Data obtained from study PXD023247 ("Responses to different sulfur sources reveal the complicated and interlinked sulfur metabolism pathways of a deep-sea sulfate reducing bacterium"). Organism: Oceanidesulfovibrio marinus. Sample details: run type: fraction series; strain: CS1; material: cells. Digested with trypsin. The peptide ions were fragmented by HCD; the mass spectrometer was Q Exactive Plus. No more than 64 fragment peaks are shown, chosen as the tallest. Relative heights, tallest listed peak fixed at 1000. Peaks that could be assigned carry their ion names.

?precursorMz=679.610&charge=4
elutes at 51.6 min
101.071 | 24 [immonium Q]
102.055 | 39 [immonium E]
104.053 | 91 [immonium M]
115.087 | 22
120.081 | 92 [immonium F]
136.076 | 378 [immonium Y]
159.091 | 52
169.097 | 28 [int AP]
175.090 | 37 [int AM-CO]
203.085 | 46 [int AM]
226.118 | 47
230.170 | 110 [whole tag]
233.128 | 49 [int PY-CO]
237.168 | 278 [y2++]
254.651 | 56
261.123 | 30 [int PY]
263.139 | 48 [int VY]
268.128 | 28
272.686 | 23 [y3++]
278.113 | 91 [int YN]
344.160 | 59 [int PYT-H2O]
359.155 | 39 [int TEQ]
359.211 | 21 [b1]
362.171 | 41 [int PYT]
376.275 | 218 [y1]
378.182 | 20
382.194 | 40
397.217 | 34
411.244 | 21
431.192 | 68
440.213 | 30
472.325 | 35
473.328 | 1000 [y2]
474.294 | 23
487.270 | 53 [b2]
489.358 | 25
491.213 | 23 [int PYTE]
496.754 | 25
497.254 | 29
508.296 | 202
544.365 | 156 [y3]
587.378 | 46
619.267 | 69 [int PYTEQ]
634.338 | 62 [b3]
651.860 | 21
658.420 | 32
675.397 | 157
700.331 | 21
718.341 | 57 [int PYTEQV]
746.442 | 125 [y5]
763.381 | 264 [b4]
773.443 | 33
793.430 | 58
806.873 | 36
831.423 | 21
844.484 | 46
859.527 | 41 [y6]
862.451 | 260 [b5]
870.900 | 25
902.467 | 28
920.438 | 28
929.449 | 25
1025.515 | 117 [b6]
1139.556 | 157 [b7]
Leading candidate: (tmt)-EQFEVYNPYTEQVIAMAPK(tmt)
ID confidence: 99%
Lower-ranked matches: n/a
Elemental formula: C119[13C]8H193N25[15N]2O36S | Theoretical neutral mass: 2714.4031 Da | Explained intensity: 76% | Backbone bonds with an ion: 12 of 18 | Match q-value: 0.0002 | Precursor neutral mass: 2714.411 Da | Residues the ladder does not order: P8-V13, A15-M16